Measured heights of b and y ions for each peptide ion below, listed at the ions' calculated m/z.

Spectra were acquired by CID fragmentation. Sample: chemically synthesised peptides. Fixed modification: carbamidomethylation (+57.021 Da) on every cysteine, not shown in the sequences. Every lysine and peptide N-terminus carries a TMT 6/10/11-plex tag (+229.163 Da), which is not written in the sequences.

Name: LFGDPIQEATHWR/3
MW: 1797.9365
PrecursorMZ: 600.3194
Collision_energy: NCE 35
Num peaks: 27
175.119 2 y1
249.632 2 y3 2+
300.156 2 y4 2+
335.675 3 y5 2+
343.254 5 b1
361.198 14 y2
400.196 4 y6 2+
464.225 9 y7 2+
490.323 4 b2
498.257 12 y3
520.767 3 y8 2+
547.344 7 b3
569.294 56 y9 2+
655.318 2 y11 2+
662.371 100 b4
670.342 19 y5
719.880 5 b11 2+
728.852 2 y12 2+
759.424 20 b5
799.385 29 y6
812.920 6 b12 2+
872.508 26 b6
927.443 32 y7
1000.567 3 b7
1040.527 2 y8
1200.646 1 b9
1301.694 1 b10

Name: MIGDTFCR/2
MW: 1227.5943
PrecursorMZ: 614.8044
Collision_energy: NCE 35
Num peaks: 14
175.119 2 y1
335.150 2 y2
361.211 16 b1
474.295 10 b2
482.218 2 y3
531.316 4 b3
583.266 100 y4
646.343 98 b4
698.293 2 y5
747.391 11 b5
755.314 14 y6
868.398 19 y7
894.459 14 b6
1054.490 8 b7

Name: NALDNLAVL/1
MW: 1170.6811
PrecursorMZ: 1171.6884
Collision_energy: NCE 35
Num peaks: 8
344.213 2 b1
415.250 4 b2
528.334 7 b3
643.361 48 b4
757.404 27 b5
870.488 49 b6
941.525 87 b7
1040.594 100 b8

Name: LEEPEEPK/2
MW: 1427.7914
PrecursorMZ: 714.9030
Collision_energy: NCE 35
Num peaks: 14
343.254 17 b1
376.276 9 y1
472.297 42 b2
473.328 99 y2
601.339 84 b3
602.371 22 y3
698.392 3 b4
731.414 3 y4
827.435 31 b5
828.466 100 y5
956.477 81 b6
957.509 31 y6
1053.530 2 b7
1086.552 20 y7

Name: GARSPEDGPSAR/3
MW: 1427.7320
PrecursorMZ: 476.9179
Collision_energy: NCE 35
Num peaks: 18
175.119 5 y1
257.669 9 b3 2+
287.192 3 b1
301.185 16 b4 2+
301.648 3 y6 2+
358.229 3 b2
414.232 10 b6 2+
414.696 10 y8 2+
430.241 3 y4
458.212 9 y9 2+
471.746 100 b7 2+
487.262 67 y5
500.256 5 b8 2+
548.783 2 b9 2+
592.299 12 b10 2+
602.289 9 y6
627.817 10 b11 2+
828.385 3 y8

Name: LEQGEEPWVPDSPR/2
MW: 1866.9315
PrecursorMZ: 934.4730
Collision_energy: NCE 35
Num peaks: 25
272.172 2 y2
343.254 10 b1
359.204 63 y3
472.297 27 b2
474.231 2 y4
571.283 72 y5
600.355 17 b3
657.377 12 b4
670.352 11 y6
786.419 53 b5
856.431 5 y7
915.462 96 b6
953.484 100 y8
1012.515 6 b7
1082.526 25 y9
1198.594 37 b8
1211.569 6 y10
1268.591 24 y11
1297.663 98 b9
1394.715 1 b10
1396.649 10 y12
1509.742 58 b11
1525.692 16 y13
1596.774 3 b12
1693.827 2 b13

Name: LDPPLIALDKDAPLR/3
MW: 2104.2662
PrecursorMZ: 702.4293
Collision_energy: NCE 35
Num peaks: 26
343.254 5 b1
385.256 3 y3
456.293 37 y4
458.281 58 b2
464.793 11 y6 2+
522.306 1 y7 2+
555.334 2 b3
571.320 3 y5
578.848 1 y8 2+
614.367 3 y9 2+
670.909 4 y10 2+
727.451 2 y11 2+
765.471 4 b5
775.977 4 y12 2+
824.503 100 y13 2+
825.498 68 b11 2+
861.016 8 b12 2+
878.555 1 b6
882.017 3 y14 2+
928.578 4 y6
949.592 1 b7
966.085 7 b14 2+
1043.605 1 y7
1156.689 1 y8
1177.703 5 b9
1227.726 2 y9

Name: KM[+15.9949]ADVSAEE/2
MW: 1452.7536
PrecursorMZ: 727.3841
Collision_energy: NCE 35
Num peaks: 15
277.103 1 y2
435.172 1 y4
460.767 94 b4 2+
510.302 29 b5 2+
534.241 6 y5
553.818 44 b6 2+
587.428 11 b1
589.336 49 b7 2+
649.268 3 y6
653.857 100 b8 2+
805.501 3 b3
920.528 10 b4
1019.596 7 b5
1106.628 3 b6
1177.665 4 b7